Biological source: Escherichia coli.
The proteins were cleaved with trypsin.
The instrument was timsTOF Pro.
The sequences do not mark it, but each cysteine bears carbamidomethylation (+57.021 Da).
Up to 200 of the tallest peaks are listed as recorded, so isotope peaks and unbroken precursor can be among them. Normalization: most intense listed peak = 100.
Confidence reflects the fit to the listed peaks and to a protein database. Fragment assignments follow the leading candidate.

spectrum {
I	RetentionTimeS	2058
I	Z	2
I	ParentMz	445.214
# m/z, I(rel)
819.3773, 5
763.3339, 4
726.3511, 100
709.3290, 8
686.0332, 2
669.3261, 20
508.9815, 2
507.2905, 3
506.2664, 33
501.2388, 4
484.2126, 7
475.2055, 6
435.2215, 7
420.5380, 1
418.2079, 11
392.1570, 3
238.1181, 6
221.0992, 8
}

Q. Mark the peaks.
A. 506.2664 [y_4], 669.3261 [y_5], 726.3511 [y_6], 418.2079 [y_3-NH3], 709.3290 [y_6-NH3]

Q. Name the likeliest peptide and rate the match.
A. YGYAYPR, 0.98

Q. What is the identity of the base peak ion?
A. m/z 726.3511, ion y_6, the last 6 residues (GYAYPR), charge 1+.

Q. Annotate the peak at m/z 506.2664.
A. The peak at m/z 506.2664 comes from y_4, that is, the last 4 residues (AYPR), charge 1+.

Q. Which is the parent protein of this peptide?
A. Outer membrane protein assembly factor BamA (bamA, P0A942), residues 315 to 321.

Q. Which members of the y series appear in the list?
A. y4, y5 and y6.